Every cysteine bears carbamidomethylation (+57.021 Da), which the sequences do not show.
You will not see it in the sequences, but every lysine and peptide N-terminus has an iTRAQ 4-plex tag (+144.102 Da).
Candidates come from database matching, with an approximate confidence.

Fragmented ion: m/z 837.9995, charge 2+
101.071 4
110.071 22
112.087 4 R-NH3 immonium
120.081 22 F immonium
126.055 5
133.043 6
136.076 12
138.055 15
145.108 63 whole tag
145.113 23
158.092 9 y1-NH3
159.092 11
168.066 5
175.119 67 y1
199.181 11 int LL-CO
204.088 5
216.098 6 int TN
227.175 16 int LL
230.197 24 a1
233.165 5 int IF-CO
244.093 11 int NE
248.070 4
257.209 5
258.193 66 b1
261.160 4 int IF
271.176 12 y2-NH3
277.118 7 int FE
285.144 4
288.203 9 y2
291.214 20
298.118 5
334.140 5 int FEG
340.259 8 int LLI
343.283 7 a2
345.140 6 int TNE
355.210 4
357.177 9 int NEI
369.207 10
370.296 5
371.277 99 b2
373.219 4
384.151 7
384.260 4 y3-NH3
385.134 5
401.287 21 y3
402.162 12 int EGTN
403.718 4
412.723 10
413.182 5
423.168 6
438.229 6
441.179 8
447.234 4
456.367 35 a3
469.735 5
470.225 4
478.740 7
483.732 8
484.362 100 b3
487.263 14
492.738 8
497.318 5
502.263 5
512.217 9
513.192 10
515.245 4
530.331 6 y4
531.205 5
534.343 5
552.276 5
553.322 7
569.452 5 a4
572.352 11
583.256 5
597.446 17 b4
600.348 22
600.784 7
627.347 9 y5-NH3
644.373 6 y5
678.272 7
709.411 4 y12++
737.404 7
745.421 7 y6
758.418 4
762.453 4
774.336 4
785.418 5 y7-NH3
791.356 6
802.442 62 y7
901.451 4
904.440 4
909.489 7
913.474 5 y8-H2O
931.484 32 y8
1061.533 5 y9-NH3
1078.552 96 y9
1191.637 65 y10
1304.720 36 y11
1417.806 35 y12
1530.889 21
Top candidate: ILLIFEGTNEILR (confident)
Chemical formula: C75[13C]3H131N18[15N]O21 | Error: +0.4 ppm | Bonds covered: 12 of 12 | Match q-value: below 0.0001 | Taxon: Mus musculus | Order not fixed by the main ion series: none

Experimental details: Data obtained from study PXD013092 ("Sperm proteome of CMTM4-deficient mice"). In terms of species, the sample is from Mus musculus. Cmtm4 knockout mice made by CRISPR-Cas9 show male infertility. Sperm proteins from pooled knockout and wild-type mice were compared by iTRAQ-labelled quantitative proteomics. Recorded for this sample: material: sperm; itraq mix: Cmtm4 knockout and wild type. Digest: trypsin. Data were collected on Q Exactive.